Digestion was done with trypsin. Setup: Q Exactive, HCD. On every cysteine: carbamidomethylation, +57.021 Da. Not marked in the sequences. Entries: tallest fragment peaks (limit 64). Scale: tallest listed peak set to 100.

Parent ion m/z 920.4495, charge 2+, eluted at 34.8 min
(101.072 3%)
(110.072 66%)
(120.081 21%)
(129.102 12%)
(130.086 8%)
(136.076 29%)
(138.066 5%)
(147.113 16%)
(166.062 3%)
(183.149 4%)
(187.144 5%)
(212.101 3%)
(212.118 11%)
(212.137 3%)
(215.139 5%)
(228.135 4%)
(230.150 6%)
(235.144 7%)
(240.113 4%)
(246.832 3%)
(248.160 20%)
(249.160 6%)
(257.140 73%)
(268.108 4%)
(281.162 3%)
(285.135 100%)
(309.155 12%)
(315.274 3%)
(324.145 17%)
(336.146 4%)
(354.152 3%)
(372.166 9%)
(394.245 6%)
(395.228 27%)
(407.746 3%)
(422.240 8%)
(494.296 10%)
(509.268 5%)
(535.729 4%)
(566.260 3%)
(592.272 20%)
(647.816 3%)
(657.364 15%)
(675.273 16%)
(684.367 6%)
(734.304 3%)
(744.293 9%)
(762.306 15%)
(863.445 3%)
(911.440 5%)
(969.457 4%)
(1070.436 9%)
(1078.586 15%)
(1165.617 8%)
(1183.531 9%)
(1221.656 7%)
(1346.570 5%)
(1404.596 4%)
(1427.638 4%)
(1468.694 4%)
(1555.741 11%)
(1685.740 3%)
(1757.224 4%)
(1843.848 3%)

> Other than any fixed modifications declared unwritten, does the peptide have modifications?
No, there is none to report.

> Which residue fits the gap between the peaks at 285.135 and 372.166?
Gap 87.031: serine (S), residue mass 87.032.

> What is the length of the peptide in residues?
16 residues.

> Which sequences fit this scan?
HFSSTDSPPNIYVFTK
Confidence: confident

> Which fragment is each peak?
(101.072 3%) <none>
(110.072 66%) <imm H>
(120.081 21%) <imm F>
(129.102 12%) <y1-H2O>
(130.086 8%) <y1-NH3>
(136.076 29%) <imm Y>
(138.066 5%) <none>
(147.113 16%) <y1>
(166.062 3%) <none>
(183.149 4%) <none>
(187.144 5%) <none>
(212.101 3%) <int(PN)>
(212.118 11%) <none>
(212.137 3%) <none>
(215.139 5%) <none>
(228.135 4%) <int(NI)>
(230.150 6%) <y2-H2O>
(235.144 7%) <none>
(240.113 4%) <none>
(246.832 3%) <none>
(248.160 20%) <y2>
(249.160 6%) <none>
(257.140 73%) <a2>
(268.108 4%) <none>
(281.162 3%) <none>
(285.135 100%) <b2>
(309.155 12%) <int(PPN)>
(315.274 3%) <none>
(324.145 17%) <none>
(336.146 4%) <none>
(354.152 3%) <b3-H2O>
(372.166 9%) <b3>
(394.245 6%) <none>
(395.228 27%) <y3>
(407.746 3%) <none>
(422.240 8%) <int(PPNI)>
(494.296 10%) <y4>
(509.268 5%) <none>
(535.729 4%) <b10^2>
(566.260 3%) <none>
(592.272 20%) <b11^2>
(647.816 3%) <none>
(657.364 15%) <y5>
(675.273 16%) <b6>
(684.367 6%) <int(PPNIYV)>
(734.304 3%) <a7>
(744.293 9%) <b7-H2O>
(762.306 15%) <b7>
(863.445 3%) <none>
(911.440 5%) <p-H2O^2>
(969.457 4%) <none>
(1070.436 9%) <b10>
(1078.586 15%) <y9>
(1165.617 8%) <y10>
(1183.531 9%) <b11>
(1221.656 7%) <none>
(1346.570 5%) <none>
(1404.596 4%) <none>
(1427.638 4%) <b13-H2O>
(1468.694 4%) <none>
(1555.741 11%) <y14>
(1685.740 3%) <none>
(1757.224 4%) <none>
(1843.848 3%) <none>